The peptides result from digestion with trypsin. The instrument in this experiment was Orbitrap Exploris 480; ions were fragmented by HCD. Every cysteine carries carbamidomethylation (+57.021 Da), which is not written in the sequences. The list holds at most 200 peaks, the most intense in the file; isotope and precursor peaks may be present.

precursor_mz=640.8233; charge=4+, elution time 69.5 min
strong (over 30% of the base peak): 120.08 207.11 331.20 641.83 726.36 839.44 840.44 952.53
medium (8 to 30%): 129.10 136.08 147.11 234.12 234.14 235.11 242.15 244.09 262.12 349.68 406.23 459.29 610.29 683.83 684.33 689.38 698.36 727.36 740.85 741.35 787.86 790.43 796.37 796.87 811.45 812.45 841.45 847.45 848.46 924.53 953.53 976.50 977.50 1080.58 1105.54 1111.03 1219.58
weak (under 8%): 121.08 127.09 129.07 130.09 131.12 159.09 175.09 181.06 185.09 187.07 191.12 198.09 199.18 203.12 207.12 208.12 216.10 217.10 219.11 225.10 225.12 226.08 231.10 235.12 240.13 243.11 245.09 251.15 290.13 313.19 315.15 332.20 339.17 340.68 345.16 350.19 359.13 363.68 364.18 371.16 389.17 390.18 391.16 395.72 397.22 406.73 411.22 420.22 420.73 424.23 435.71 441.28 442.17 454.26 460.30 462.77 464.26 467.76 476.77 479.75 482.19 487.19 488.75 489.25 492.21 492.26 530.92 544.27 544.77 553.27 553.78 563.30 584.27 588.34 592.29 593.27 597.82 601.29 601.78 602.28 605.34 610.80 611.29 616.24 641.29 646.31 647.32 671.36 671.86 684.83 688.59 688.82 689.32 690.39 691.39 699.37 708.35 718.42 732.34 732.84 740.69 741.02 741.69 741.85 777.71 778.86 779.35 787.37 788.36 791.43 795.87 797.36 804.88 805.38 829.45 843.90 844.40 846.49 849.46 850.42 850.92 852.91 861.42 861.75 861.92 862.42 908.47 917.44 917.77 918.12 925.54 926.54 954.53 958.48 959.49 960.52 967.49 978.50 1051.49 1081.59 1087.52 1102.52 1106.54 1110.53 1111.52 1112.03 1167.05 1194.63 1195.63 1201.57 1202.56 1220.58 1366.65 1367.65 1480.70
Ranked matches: {"SFTRAYLLQNFNEEGTTEKPSK": 0.99}
Mods: none
Elemental formula: C113H174N30O38
Theoretical neutral mass: 2559.2605 Da
Precursor mass error: +1.4 ppm
Bonds covered: 19 of 21
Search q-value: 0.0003
Peptide ends: one end was not made by the enzyme
Identified fragments: [(147.11, "y1"), (234.14, "y2"), (331.20, "y3"), (459.29, "y4"), (588.34, "y5"), (689.38, "y6"), (790.43, "y7"), (395.72, "y7(2+)"), (847.45, "y8"), (424.23, "y8(2+)"), (976.50, "y9"), (488.75, "y9(2+)"), (1105.54, "y10"), (553.27, "y10(2+)"), (1219.58, "y11"), (610.29, "y11(2+)"), (1366.65, "y12"), (683.83, "y12(2+)"), (1480.70, "y13"), (740.85, "y13(2+)"), (804.88, "y14(2+)"), (861.42, "y15(2+)"), (235.11, "b2"), (492.26, "b4"), (563.30, "b5"), (726.36, "b6"), (363.68, "b6(2+)"), (839.44, "b7"), (420.22, "b7(2+)"), (952.53, "b8"), (476.77, "b8(2+)"), (1080.58, "b9"), (1194.63, "b10"), (597.82, "b10(2+)"), (1051.49, "b18(2+)"), (129.10, "y1-H2O"), (130.09, "y1-NH3"), (313.19, "y3-H2O"), (441.28, "y4-H2O"), (829.45, "y8-H2O"), (958.48, "y9-H2O"), (479.75, "y9-H2O(2+)"), (1087.52, "y10-H2O"), (544.27, "y10-H2O(2+)"), (1201.57, "y11-H2O"), (1202.56, "y11-NH3"), (601.29, "y11-H2O(2+)"), (601.78, "y11-NH3(2+)"), (732.34, "y13-NH3(2+)"), (795.87, "y14-H2O(2+)"), (796.37, "y14-NH3(2+)"), (852.91, "y15-NH3(2+)"), (217.10, "b2-H2O"), (708.35, "b6-H2O"), (411.22, "b7-H2O(2+)"), (467.76, "b8-H2O(2+)"), (207.11, "a2"), (464.26, "a4"), (698.36, "a6"), (811.45, "a7"), (924.53, "a8"), (185.09, "int. PS"), (187.07, "int. EG"), (216.10, "int. NE-CO"), (226.08, "int. NE-H2O"), (231.10, "int. TE"), (234.12, "int. NF-CO"), (242.15, "int. LQ"), (243.11, "int. QN"), (244.09, "int. NE"), (262.12, "int. NF"), (389.17, "int. EGTT"), (390.18, "int. QNF"), (391.16, "int. FNE"), (120.08, "Imm-F"), (136.08, "Imm-Y"), (121.08, "Imm-F+i"), (208.12, "a2+i"), (332.20, "y3+i"), (364.18, "b6(2+)+i"), (420.73, "b7(2+)+i"), (460.30, "y4+i"), (489.25, "y9(2+)+i"), (544.77, "y10-H2O(2+)+i"), (553.78, "y10(2+)+i"), (602.28, "y11-NH3(2+)+i"), (610.80, "y11(2+)+i"), (611.29, "y11(2+)+2i"), (684.33, "y12(2+)+i"), (684.83, "y12(2+)+2i"), (690.39, "y6+i"), (691.39, "y6+2i"), (699.37, "a6+i"), (727.36, "b6+i"), (732.84, "y13-NH3(2+)+i"), (741.35, "y13(2+)+i"), (741.85, "y13(2+)+2i"), (791.43, "y7+i"), (796.87, "y14-NH3(2+)+i"), (797.36, "y14-NH3(2+)+2i"), (805.38, "y14(2+)+i"), (812.45, "a7+i"), (840.44, "b7+i"), (841.45, "b7+2i"), (848.46, "y8+i"), (849.46, "y8+2i"), (861.92, "y15(2+)+i"), (862.42, "y15(2+)+2i"), (925.54, "a8+i"), (926.54, "a8+2i"), (953.53, "b8+i"), (954.53, "b8+2i"), (959.49, "y9-H2O+i"), (977.50, "y9+i"), (978.50, "y9+2i"), (1081.59, "b9+i"), (1106.54, "y10+i"), (1195.63, "b10+i"), (1220.58, "y11+i"), (1367.65, "y12+i")]